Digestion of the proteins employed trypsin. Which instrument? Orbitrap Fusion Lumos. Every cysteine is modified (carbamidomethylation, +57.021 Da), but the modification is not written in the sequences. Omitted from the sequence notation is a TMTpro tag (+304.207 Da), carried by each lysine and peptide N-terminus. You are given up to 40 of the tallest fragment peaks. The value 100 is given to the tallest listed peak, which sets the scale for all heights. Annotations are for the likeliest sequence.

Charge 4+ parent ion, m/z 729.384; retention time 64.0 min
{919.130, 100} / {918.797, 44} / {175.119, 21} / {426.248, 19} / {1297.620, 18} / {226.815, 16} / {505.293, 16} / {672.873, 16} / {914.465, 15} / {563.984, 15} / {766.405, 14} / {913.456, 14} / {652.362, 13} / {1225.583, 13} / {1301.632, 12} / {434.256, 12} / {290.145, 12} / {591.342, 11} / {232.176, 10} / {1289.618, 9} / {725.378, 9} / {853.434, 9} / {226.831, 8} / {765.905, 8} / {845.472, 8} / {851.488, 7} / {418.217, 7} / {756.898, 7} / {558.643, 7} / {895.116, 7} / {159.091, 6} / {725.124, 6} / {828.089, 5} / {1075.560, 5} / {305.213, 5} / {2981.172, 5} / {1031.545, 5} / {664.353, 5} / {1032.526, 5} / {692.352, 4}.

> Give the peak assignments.
- 175.119: y(1)
- 290.145: y(2)
- 851.488: y(4)
- 426.248: y(4)(2+)
- 845.472: y(8)(2+)
- 563.984: y(8)(3+)
- 664.353: y(10)(3+)
- 1031.545: y(11)(2+)
- 434.256: b(1)
- 505.293: b(2)
- 652.362: b(3)
- 766.405: b(4)
- 853.434: b(5)
- 1225.583: b(8)
- 1032.526: b(12)(2+)
- 725.124: parent-NH3(4+)
- 159.091: W immonium
- 305.213: cleaved tag
- 725.378: parent-NH3(4+) iso1

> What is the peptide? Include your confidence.
EAFNSAWDQYKDKEDR, 0.99

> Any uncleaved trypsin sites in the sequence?
Yes, 2; the enzyme did not cut after K11 and K13.

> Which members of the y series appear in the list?
y1, y2, y4, y8, y10 and y11.

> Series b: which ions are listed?
b1, b2, b3, b4, b5, b8 and b12.

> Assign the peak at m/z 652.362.
m/z 652.362 is labelled b(3), which refers to the first 3 residues (EAF), charge 1+.